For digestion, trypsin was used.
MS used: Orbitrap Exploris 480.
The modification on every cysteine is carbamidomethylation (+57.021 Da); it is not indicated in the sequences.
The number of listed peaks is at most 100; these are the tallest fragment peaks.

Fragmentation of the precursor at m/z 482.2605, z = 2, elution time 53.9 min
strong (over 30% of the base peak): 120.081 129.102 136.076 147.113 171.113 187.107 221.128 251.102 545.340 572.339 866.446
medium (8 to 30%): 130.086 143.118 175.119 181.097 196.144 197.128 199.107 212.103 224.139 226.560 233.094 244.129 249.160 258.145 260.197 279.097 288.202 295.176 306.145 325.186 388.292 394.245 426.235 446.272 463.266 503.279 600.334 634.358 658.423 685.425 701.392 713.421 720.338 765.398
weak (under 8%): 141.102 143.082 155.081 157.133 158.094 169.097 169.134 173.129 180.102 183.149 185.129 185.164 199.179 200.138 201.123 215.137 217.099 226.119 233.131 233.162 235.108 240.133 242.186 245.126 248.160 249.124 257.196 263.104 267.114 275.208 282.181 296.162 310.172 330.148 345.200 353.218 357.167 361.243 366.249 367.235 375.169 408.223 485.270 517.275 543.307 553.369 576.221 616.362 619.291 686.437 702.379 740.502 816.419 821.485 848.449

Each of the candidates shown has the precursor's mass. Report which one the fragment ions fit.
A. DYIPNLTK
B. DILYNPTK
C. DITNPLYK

Candidate A: DYIPNLTK. How many b and y ions does each candidate match? 6 for A, 2 for B and 3 for C.

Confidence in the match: confident, 98%
Assigned peaks:
147.113 → y1
248.160 → y2
361.243 → y3
572.339 → y5
685.425 → y6
279.097 → b2
129.102 → y1-H2O
130.086 → y1-NH3
251.102 → a2
325.186 → int. IPN
426.235 → int. PNLT
136.076 → imm Y